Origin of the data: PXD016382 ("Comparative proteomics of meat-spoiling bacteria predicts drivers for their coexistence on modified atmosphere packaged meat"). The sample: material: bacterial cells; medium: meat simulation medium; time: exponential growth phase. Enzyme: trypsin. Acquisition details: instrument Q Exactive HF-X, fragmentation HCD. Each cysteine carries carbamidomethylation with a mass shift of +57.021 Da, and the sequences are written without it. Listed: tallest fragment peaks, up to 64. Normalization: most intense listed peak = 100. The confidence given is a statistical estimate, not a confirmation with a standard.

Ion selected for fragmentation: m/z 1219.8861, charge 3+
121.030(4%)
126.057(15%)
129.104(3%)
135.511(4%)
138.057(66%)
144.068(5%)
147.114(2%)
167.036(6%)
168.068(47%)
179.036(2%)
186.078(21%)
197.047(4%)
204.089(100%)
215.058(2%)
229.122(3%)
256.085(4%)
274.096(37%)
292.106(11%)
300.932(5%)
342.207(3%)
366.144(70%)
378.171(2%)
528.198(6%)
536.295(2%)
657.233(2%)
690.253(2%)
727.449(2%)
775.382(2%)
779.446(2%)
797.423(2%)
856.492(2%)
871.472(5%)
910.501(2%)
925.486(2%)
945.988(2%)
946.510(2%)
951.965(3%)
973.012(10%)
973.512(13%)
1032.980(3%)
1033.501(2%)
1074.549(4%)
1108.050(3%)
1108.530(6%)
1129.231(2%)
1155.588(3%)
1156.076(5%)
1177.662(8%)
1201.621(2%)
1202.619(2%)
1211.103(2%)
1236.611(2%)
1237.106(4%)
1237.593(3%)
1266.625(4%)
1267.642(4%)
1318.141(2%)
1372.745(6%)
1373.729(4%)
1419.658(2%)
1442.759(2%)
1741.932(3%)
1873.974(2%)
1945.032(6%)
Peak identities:
* 147.114 = y1
* 797.423 = y7
* 910.501 = y8
* 138.057 = oxonium HexNAc fragment
* 144.068 = oxonium HexNAc fragment
* 168.068 = oxonium HexNAc-2H2O
* 186.078 = oxonium HexNAc-H2O
* 204.089 = oxonium HexNAc
* 366.144 = oxonium HexHexNAc
* 528.198 = oxonium Hex2HexNAc
* 871.472 = Y0++
* 973.012 = Y1++
* 1074.549 = Y2++
* 1155.588 = Y3++
* 1236.611 = Y4++
* 1741.932 = Y0
* 973.512 = Y1++ M+1
* 1237.106 = Y4++ M+1
Peptide call: GLGFNLTELAEAEIHK with an N-glycan of about 1915 Da, composition not settled, taking the precursor as the M+1 isotope peak
Reliability: 90%
Alternative assignments: none
Measured neutral mass: 3656.636 Da